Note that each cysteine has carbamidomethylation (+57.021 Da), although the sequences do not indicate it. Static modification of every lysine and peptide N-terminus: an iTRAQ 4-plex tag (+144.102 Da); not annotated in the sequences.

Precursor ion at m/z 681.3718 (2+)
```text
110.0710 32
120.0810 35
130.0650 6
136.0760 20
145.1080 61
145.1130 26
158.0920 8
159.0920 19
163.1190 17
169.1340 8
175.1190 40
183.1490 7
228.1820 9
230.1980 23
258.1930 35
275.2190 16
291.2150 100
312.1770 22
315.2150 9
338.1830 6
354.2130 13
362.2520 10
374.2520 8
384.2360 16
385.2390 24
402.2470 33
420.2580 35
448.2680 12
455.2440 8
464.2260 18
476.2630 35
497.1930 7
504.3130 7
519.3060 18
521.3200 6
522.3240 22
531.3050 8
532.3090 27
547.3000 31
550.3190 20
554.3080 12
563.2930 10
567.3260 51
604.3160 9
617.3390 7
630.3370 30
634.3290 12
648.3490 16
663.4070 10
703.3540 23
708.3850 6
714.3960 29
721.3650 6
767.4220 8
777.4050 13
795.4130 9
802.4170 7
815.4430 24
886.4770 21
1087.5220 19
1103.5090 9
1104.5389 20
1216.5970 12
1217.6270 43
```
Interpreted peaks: y1 +K (291.2150) | y2 +E (420.2580) | y3 +F (567.3260) | y4 +F (714.3960) | y5 +T (815.4430) | y6 +A (886.4770) | y7 +W[Dioxidation] (1104.5389) | b1 +L (258.1930) | b2 +W[Dioxidation] (476.2630) | b3 +A (547.3000) | b4 +T (648.3490) | b5 +F (795.4130) | y2-H2O (402.2470) | y7-NH3 (1087.5220) | b4-H2O (630.3370) | b5-H2O (777.4050) | a1 (230.1980) | a2 (448.2680) | a3 (519.3060) | a5 (767.4220) | immonium F (120.0810) | immonium W (159.0920) | whole tag (145.1080)
Sequence: LW[Dioxidation]ATFFEK, probability 0.90
PTMs: dioxidation on W2 | Monoisotopic mass: 1360.7271 Da | Mass error: +1.4 ppm | Bond coverage: 7 of 7 | From protein: Aldo-keto reductase family 1 member B7 (Akr1b7, P21300) | Organism: Mus musculus | Neutral mass: 1360.729 Da | Stretches of unproven order: none

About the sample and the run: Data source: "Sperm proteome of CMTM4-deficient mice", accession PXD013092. The biological source of the sample is Mus musculus. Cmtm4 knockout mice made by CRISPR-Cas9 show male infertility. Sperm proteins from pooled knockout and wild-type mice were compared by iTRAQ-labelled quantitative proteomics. Conditions of this sample: material: sperm; itraq mix: Cmtm4 knockout and wild type. Protease used: trypsin. Mass spectrometer: Q Exactive.